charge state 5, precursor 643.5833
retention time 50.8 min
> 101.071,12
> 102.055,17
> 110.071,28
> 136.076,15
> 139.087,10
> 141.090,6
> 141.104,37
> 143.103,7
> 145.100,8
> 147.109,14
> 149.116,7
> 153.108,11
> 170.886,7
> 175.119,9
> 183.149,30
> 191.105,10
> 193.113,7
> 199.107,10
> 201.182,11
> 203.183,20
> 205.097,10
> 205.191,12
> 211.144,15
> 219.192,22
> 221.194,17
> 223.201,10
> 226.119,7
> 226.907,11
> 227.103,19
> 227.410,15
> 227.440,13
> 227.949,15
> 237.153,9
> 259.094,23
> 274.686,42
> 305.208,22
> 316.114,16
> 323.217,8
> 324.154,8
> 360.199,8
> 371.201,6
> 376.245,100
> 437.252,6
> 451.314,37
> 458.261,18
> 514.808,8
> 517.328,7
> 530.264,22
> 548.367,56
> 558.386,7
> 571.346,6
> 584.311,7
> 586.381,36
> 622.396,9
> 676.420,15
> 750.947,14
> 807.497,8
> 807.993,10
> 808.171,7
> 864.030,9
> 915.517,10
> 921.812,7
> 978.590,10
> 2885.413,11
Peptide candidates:
- [iTRAQ8plex]-APIPQK[iTRAQ8plex]QEILVEPEPLFGAPK[iTRAQ8plex] (99%)
Calculated mass: 3212.8941 Da
Precursor mass error: -4.3 ppm
Cleavages seen: 9 of 20
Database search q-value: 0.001
Protein: UBX domain-containing protein 7 (UBXN7, A0A452DSV5)
Protein positions: 79-99
Species: Capra hircus
Order taken from the database: P2-I3, P4-K6, Q7-E8, V11-F17, G18-A19
Peaks accounted for: 101.071 = immonium Q | 102.055 = immonium E | 226.119 = int GAP | 274.686 = y2^2 | 305.208 = whole tag | 324.154 = int PEP | 376.245 = b1 | 451.314 = y1 | 548.367 = y2 | 558.386 = a3 | 586.381 = b3 | 622.396 = b6^2 | 676.420 = y4 | 750.947 = b8^2 | 807.497 = b9^2 | 807.993 = b9^2+i | 864.030 = b10^2 | 915.517 = int PQK[iTRAQ8plex]QE

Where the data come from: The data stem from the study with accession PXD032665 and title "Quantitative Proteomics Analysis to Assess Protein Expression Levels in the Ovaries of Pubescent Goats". The sample was sourced from Capra hircus. The protease used was trypsin. For these measurements the instrument was Q Exactive HF.